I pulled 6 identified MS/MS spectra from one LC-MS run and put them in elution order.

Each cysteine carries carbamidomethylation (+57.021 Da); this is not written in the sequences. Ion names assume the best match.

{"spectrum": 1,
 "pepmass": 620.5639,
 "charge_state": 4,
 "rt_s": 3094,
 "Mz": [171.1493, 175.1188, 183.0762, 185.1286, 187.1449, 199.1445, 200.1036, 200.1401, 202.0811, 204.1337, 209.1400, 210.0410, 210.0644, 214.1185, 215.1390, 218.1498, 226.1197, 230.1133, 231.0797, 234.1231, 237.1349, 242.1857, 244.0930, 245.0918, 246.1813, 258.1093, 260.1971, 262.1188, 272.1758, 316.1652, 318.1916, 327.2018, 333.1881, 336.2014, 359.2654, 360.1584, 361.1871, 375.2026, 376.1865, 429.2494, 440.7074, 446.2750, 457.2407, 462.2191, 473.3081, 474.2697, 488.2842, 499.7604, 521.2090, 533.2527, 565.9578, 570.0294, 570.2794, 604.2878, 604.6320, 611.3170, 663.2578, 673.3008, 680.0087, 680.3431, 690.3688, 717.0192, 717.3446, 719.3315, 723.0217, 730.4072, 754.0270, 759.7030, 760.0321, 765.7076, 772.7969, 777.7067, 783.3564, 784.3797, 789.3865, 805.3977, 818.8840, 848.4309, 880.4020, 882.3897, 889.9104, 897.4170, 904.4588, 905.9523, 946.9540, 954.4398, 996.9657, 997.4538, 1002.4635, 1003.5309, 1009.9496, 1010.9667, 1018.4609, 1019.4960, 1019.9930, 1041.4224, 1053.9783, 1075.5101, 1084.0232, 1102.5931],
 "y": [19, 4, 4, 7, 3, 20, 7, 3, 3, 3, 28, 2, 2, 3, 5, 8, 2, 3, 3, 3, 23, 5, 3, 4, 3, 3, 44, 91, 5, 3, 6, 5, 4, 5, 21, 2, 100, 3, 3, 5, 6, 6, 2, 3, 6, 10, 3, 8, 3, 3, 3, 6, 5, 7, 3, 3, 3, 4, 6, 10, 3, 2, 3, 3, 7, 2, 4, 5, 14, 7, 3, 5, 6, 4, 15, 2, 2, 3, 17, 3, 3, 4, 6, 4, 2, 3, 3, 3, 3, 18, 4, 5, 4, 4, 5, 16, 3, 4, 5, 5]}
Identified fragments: 185.1286 b2, 242.1857 y2-H2O, 260.1971 y2, 488.2842 y4, 565.9578 y14^3+, 680.0087 y17^3+, 680.3431 y17^3+ M+1, 723.0217 y18^3+, 730.4072 y6, 765.7076 y19^3+, 784.3797 b7, 789.3865 y20^3+, 848.4309 y14^2+, 897.4170 y15-NH3^2+, 905.9523 y15^2+, 1019.4960 y17^2+, 1019.9930 y17^2+ M+1, 1075.5101 y18-NH3^2+, 1084.0232 y18^2+
Sequences that fit: {"IAQENIDESGRQRHDLENNLK": "90%"}
Error: +2.2 ppm | Neutral mass: 2478.226 Da | Residues the ladder does not order: N5-I6, E8-D15, L16-E17, L20-K21

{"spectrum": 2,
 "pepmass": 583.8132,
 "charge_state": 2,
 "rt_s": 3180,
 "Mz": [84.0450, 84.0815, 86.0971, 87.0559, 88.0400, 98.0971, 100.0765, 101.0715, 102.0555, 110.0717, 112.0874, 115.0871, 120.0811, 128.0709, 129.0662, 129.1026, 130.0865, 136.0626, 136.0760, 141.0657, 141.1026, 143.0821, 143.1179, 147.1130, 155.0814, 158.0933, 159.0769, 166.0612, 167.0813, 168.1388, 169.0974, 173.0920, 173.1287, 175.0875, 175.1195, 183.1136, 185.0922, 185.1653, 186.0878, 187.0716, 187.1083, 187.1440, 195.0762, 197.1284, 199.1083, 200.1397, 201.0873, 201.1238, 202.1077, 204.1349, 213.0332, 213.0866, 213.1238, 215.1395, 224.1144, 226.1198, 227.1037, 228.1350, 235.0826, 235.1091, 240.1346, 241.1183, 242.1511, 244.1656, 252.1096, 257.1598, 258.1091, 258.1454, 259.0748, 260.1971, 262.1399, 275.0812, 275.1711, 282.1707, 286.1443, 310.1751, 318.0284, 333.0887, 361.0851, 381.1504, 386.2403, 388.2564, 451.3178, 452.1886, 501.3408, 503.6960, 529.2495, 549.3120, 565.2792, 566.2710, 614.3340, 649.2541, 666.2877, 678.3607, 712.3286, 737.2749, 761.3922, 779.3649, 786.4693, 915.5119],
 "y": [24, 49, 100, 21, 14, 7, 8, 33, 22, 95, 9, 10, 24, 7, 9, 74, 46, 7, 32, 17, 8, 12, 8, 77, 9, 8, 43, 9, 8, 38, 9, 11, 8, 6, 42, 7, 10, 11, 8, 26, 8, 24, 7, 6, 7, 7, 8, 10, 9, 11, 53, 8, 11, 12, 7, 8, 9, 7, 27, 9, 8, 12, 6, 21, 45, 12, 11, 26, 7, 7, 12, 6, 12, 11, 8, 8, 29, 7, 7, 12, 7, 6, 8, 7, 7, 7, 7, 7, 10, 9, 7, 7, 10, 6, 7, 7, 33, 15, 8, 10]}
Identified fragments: 84.0450 E-H2O immonium, 84.0815 K-NH3 immonium, 86.0971 L/I immonium, 87.0559 a1, 88.0400 D immonium, 101.0715 Q immonium, 102.0555 E immonium, 110.0717 H immonium, 129.1026 y1-H2O, 130.0865 y1-NH3, 147.1130 y1, 224.1144 a2, 235.0826 b2-NH3, 252.1096 b2, 257.1598 y2-H2O, 258.1454 y2-NH3, 275.1711 y2, 381.1504 b3, 388.2564 y3, 452.1886 b4, 501.3408 y4, 649.2541 b6-NH3, 666.2877 b6, 779.3649 b7, 786.4693 y7, 915.5119 y8
Sequences that fit: {"NHEAVDLLQK": "99%"}
Error: +2.3 ppm | Neutral mass: 1165.612 Da | Residues the ladder does not order: N1-H2, V5-D6

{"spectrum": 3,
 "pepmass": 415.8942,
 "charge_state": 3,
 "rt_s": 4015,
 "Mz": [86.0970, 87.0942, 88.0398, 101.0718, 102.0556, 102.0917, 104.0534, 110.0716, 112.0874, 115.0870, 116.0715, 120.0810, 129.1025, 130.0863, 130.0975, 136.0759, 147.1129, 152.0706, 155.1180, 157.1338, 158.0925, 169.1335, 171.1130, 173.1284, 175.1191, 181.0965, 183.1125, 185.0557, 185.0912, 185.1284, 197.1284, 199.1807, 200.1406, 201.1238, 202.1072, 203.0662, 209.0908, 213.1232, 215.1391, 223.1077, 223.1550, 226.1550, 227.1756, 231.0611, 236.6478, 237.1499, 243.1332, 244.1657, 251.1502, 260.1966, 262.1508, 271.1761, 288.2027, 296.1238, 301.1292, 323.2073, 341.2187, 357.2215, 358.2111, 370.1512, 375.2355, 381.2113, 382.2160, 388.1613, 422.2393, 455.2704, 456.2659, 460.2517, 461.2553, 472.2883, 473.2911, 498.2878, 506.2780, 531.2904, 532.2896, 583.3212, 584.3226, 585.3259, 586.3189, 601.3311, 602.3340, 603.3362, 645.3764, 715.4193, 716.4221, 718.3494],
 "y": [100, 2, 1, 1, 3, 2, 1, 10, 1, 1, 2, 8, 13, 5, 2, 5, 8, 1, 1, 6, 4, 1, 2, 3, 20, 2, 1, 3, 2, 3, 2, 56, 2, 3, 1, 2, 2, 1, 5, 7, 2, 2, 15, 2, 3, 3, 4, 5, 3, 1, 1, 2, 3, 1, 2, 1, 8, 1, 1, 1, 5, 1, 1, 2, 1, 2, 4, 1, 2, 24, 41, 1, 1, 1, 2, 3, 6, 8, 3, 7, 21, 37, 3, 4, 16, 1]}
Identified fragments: 86.0970 L/I immonium, 102.0556 E immonium, 110.0716 H immonium, 120.0810 F immonium, 129.1025 y1-H2O, 130.0863 y1-NH3, 136.0759 Y immonium, 147.1129 y1, 171.1130 y3^2+, 223.1077 a2, 226.1550 y2-H2O, 244.1657 y2, 323.2073 y3-H2O, 341.2187 y3, 370.1512 b3-H2O, 388.1613 b3, 498.2878 y8^2+
Sequences that fit: {"SYHLEFKPPK": "90%"}
Error: +4.3 ppm | Neutral mass: 1244.661 Da | Residues the ladder does not order: S1-Y2, L4-K7

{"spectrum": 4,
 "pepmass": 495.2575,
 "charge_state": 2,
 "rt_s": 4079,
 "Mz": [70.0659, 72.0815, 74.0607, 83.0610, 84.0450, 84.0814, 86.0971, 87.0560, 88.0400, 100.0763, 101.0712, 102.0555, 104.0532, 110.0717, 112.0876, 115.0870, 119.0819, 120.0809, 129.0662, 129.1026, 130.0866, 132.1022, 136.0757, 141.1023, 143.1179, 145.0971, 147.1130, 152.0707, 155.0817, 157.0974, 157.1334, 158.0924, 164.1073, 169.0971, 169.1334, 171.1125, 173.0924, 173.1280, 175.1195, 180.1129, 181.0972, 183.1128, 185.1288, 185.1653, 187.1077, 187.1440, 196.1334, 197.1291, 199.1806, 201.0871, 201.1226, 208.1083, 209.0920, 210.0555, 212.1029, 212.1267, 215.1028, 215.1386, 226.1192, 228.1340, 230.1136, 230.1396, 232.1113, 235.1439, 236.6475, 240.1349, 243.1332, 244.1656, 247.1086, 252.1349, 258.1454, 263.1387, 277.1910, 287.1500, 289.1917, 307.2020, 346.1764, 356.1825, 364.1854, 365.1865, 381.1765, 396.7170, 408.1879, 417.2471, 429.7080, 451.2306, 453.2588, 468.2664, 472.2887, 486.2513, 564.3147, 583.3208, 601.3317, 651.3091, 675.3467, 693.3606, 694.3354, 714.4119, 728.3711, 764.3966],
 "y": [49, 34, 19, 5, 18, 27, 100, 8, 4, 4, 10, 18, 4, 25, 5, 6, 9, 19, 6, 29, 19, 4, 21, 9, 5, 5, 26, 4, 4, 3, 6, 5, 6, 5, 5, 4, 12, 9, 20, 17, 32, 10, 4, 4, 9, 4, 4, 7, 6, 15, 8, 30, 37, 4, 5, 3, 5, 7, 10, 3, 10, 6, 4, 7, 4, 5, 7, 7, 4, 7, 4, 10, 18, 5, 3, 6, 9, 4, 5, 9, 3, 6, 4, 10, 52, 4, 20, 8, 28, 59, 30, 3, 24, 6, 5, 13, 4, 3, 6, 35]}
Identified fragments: 70.0659 P immonium, 84.0450 E-H2O immonium, 86.0971 L/I immonium, 101.0712 a1, 102.0555 E immonium, 112.0876 R-NH3 immonium, 120.0809 F immonium, 132.1022 y1, 208.1083 b2-H2O, 209.0920 b2-NH3, 226.1192 b2, 243.1332 y2-H2O, 356.1825 b6-H2O^2+, 365.1865 b6^2+, 408.1879 b4-H2O, 417.2471 y3, 429.7080 b7^2+, 486.2513 prec-H2O^2+, 564.3147 y4, 675.3467 y5-H2O, 693.3606 y5, 764.3966 y6
Sequences that fit: {"QPAEFREI": "99%"}
Error: +2.7 ppm | Neutral mass: 988.500 Da | Residues the ladder does not order: Q1-P2

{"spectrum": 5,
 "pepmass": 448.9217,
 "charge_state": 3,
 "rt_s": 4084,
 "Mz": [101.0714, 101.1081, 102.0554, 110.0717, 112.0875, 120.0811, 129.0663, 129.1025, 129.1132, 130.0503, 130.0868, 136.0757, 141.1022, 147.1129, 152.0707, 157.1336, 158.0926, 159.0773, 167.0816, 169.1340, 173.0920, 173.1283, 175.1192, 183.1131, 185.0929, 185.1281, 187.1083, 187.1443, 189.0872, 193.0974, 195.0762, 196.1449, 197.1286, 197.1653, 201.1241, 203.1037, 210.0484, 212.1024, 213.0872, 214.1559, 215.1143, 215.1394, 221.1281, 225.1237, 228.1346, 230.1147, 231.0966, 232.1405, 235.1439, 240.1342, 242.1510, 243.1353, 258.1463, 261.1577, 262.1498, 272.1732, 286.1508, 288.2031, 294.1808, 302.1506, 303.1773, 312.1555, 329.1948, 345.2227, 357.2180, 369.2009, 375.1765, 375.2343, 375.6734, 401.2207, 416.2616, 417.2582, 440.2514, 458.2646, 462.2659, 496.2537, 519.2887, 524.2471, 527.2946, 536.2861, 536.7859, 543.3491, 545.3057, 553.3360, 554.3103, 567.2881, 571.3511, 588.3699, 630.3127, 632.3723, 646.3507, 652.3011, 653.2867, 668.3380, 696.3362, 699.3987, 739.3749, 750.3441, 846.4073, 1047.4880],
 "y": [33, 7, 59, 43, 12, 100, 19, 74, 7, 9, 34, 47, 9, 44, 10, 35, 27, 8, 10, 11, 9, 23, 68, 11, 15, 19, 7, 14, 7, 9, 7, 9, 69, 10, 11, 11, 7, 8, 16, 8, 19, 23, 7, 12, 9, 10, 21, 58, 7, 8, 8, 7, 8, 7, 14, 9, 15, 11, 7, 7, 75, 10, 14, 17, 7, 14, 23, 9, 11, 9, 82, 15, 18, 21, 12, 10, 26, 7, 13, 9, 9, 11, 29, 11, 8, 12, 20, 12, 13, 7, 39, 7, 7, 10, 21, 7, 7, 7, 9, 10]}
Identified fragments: 101.0714 Q immonium, 101.1081 a1, 102.0554 E immonium, 112.0875 R-NH3 immonium, 129.1132 R immonium, 158.0926 y1-NH3, 175.1192 y1, 215.1143 y2-NH3, 232.1405 y2, 242.1510 internal IAG, 286.1508 y3-NH3, 303.1773 y3, 357.2180 b3, 416.2616 y4, 440.2514 b4-H2O, 458.2646 b4, 527.2946 y5-H2O, 543.3491 a5, 545.3057 y5, 553.3360 b5-H2O, 554.3103 b5-NH3, 571.3511 b5, 646.3507 y6, 699.3987 b6
Sequences that fit: {"KLDTLQTEIAGR": "99%"}
Error: +1.8 ppm | Neutral mass: 1343.743 Da | Residues the ladder does not order: K1-D3

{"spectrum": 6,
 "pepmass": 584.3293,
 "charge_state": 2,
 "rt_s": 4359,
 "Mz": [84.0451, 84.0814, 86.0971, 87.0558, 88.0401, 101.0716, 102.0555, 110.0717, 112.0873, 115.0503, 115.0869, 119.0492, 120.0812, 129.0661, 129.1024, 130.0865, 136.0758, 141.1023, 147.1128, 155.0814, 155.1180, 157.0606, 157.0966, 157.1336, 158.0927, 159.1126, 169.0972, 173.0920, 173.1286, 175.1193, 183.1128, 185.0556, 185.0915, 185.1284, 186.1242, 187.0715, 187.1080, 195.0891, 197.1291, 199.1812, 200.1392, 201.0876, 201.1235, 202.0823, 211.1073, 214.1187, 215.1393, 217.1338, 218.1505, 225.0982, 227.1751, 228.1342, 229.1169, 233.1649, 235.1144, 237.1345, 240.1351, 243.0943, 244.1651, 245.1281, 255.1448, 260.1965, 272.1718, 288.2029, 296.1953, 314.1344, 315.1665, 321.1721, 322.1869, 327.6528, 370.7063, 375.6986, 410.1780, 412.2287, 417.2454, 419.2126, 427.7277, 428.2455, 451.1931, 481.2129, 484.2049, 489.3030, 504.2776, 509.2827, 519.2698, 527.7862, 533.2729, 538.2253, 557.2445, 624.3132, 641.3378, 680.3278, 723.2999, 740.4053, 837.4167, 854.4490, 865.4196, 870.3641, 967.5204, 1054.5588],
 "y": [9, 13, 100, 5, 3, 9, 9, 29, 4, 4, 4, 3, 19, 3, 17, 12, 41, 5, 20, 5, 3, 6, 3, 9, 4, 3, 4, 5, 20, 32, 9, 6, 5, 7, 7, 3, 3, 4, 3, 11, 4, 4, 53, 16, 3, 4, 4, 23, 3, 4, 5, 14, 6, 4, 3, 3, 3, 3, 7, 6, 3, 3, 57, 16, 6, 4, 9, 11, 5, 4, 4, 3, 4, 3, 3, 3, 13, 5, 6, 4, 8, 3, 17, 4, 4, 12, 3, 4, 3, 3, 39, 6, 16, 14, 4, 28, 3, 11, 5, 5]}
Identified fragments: 84.0451 E-H2O immonium, 86.0971 L/I immonium, 87.0558 N immonium, 102.0555 E immonium, 110.0717 H immonium, 112.0873 R-NH3 immonium, 158.0927 y1-NH3, 173.1286 a2, 175.1193 y1, 183.1128 b2-H2O, 186.1242 internal NV-CO, 200.1392 internal IN-CO, 201.1235 b2, 214.1187 internal NV, 225.0982 internal HS, 228.1342 internal IN, 237.1345 internal VH, 288.2029 y2, 296.1953 b3-H2O, 315.1665 internal SIN, 321.1721 y5^2+, 370.7063 y6^2+, 417.2454 y3, 419.2126 y7-NH3^2+, 427.7277 y7^2+, 504.2776 y4, 519.2698 y9-NH3^2+, 527.7862 y9^2+, 624.3132 y5-NH3, 641.3378 y5, 740.4053 y6, 837.4167 y7-NH3, 854.4490 y7, 1054.5588 y9
Sequences that fit: {"LSINVHSELR": "99%"}
Error: +2.8 ppm | Neutral mass: 1166.644 Da | Residues the ladder does not order: none

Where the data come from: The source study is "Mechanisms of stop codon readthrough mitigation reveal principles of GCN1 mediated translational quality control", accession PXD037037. The study covers Caenorhabditis elegans and Homo sapiens. The protease used was trypsin. Note that the data were acquired on Q Exactive HF with HCD fragmentation.